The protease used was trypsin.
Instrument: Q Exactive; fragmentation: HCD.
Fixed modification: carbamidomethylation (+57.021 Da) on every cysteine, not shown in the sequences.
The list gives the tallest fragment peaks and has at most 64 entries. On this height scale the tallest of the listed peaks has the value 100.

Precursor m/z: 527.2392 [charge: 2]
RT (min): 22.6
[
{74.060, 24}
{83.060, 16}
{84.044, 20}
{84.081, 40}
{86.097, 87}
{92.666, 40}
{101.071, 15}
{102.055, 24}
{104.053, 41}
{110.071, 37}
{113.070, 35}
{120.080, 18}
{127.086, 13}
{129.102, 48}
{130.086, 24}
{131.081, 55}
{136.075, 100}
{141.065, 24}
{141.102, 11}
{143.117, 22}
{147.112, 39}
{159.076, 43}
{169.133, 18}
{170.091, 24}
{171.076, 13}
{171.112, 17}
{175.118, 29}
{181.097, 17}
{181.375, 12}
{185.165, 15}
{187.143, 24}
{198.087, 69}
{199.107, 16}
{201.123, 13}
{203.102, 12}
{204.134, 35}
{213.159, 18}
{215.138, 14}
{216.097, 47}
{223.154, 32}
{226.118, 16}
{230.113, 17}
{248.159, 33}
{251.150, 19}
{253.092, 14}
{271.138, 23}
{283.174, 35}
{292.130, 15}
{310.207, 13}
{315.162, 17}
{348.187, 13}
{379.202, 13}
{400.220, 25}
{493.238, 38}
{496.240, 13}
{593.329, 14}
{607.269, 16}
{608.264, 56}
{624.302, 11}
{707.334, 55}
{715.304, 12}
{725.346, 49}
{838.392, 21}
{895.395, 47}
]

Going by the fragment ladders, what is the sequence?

The precursor at m/z 527.2392 with charge 2+ has a neutral mass of 1052.464 Da.

In the y series, reading runs from the C-terminus and begins at water plus a proton (19.018):
y1 147.112: +128.094 = K
y2 248.159: +101.047 = T
y3 379.202: +131.043 = M
y4 493.238: +114.036 = N
y5 608.264: +115.026 = D
y6 707.334: +99.070 = V
y8 895.395: +188.061 = possibly G + M, or S + T (order not shown)
From the end of the y ladder to the whole peptide (MH+): 158.08 = possibly A + S, or G + T (order not shown)

b ladder (N-terminus first), start = proton (1.007):
b2 159.076: +158.069 = possibly A + S, or G + T (order not shown)
b3 216.097: +57.021 = G

Given the precursor mass, the b ion at 216.097 and the y ion at 707.334 break bonds that are 131.05 apart: M

Combined: (158.069 Da)GMVDNMTK. These steps give only the mass of each gap.

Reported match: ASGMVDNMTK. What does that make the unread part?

158.069 Da is AS, whose residues add up to 158.069.
Calculated mass 1052.463 Da; observed 1052.464 Da.

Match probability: 99%
Ion assignments: 74.060 imm T, 84.081 imm K-NH3, 104.053 imm M, 129.102 y1-H2O, 130.086 y1-NH3, 131.081 a2, 141.065 b2-H2O, 147.112 y1, 159.076 b2, 198.087 b3-H2O, 216.097 b3, 248.159 y2, 379.202 y3, 493.238 y4, 608.264 y5, 707.334 y6, 895.395 y8